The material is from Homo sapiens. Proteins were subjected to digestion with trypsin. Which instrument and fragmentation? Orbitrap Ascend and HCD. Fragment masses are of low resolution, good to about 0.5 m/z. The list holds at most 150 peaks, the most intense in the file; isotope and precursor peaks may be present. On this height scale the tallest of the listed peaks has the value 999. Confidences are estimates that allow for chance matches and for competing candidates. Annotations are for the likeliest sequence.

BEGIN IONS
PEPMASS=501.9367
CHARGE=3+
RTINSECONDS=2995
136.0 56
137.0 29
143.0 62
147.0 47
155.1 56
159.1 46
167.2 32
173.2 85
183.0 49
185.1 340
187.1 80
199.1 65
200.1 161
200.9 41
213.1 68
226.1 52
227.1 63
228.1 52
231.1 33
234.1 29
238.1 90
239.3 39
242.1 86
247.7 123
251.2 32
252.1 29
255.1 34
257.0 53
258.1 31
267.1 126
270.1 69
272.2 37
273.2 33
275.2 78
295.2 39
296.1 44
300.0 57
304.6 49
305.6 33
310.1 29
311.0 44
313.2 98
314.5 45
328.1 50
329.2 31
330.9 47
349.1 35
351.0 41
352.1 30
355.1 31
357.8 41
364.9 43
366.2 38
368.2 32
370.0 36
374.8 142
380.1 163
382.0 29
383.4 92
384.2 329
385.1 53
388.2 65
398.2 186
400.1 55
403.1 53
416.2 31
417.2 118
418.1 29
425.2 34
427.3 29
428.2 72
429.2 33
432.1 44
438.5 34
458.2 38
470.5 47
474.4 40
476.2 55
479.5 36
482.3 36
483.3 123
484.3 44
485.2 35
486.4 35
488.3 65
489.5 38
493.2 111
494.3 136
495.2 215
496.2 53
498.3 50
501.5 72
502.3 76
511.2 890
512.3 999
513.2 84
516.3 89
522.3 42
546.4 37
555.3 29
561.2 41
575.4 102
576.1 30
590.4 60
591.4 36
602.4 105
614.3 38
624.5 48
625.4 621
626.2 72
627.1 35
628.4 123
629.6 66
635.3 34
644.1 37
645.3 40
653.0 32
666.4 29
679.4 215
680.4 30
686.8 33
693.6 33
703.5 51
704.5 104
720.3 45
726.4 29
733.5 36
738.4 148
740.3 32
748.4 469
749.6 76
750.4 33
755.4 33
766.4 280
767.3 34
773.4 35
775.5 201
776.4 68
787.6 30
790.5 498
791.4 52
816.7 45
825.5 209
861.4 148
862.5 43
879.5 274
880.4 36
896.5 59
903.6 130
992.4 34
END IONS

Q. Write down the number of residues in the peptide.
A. The peptide has 13 residues.

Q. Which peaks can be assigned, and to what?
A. 185.1 = y1 | 200.1 = b3++ | 267.1 = b2 | 313.2 = y2 | 374.8 = b7-H2O++ | 380.1 = b3-H2O | 384.2 = y3 | 385.1 = y3 M+1 | 398.2 = b3 | 483.3 = a4 | 493.2 = b4-H2O | 494.3 = y4-H2O or b4-NH3 | 495.2 = y4-NH3 | 496.2 = y4-NH3 M+1 | 511.2 = b4 | 512.3 = y4 | 513.2 = y4 M+1 | 625.4 = y5 | 679.4 = b6 | 680.4 = b6 M+1 | 738.4 = y6 | 748.4 = b7-H2O | 749.6 = b7-H2O M+1 | 766.4 = b7 | 767.3 = b7 M+1 | 825.5 = y7 | 861.4 = b8-H2O | 862.5 = b8-H2O M+1 | 879.5 = b8 | 880.4 = b8 M+1 | 896.5 = y8

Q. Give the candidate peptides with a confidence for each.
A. HEMLPASLIQAQR(+10)
Est. probability: 99%